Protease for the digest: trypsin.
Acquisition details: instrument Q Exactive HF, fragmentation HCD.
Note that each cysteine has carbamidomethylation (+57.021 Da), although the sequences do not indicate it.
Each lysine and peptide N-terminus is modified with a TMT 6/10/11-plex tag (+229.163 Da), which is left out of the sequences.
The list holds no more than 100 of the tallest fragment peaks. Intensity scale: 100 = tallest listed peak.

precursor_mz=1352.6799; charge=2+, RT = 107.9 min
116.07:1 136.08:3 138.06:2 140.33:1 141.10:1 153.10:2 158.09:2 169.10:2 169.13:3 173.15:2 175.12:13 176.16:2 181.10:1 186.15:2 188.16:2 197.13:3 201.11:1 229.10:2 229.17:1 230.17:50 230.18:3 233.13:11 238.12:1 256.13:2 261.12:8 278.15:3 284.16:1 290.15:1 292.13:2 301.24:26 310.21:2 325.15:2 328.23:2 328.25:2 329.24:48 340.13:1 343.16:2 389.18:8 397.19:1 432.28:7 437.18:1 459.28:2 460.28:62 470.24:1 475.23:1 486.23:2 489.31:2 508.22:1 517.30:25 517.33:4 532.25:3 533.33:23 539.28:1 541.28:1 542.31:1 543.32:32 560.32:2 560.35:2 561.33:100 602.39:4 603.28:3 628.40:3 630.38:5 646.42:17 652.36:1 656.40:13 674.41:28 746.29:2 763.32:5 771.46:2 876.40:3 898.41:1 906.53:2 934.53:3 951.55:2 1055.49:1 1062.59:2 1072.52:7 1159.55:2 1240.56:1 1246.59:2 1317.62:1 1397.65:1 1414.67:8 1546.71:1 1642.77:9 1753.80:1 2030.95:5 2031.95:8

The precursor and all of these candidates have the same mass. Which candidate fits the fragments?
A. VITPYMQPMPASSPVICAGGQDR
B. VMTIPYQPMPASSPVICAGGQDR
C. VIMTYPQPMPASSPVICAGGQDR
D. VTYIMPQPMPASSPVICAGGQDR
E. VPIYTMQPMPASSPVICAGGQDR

Option B: VMTIPYQPMPASSPVICAGGQDR. A count of matched b and y ions gives 16 for A, 21 for B, 18 for C, 16 for D and 16 for E.

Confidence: very strong
Matched peaks:
mz,ion
136.08,imm Y
141.10,internal PA-CO
158.09,y1-NH3
169.10,internal PA
169.13,internal PV-CO
175.12,y1
197.13,internal PV
201.11,internal PM-CO
229.10,internal PM
230.17,tag ion
233.13,internal PY-CO
238.12,internal PAS-H2O
256.13,internal PAS
261.12,internal PY
284.16,internal SPV
290.15,y2
292.13,internal YQ
301.24,a1
310.21,internal PVI
329.24,b1
343.16,internal PASS
389.18,internal PYQ
397.19,internal PMPA
432.28,a2
460.28,b2
470.24,internal PVIC
475.23,y4
486.23,internal PYQP
532.25,y5
533.33,a3
539.28,internal PASSPV
541.28,internal PVICA
543.32,b3-H2O
561.33,b3
603.28,y6
646.42,a4
656.40,b4-H2O
674.41,b4
746.29,y7-NH3
763.32,y7
771.46,b5
876.40,y8
906.53,a6
934.53,b6
1055.49,y10-NH3
1062.59,b7
1072.52,y10
1159.55,y11
1246.59,y12
1317.62,y13
1397.65,y14-NH3
1414.67,y14
1642.77,y16
1753.80,y17-NH3
2030.95,y19
2031.95,y19 iso1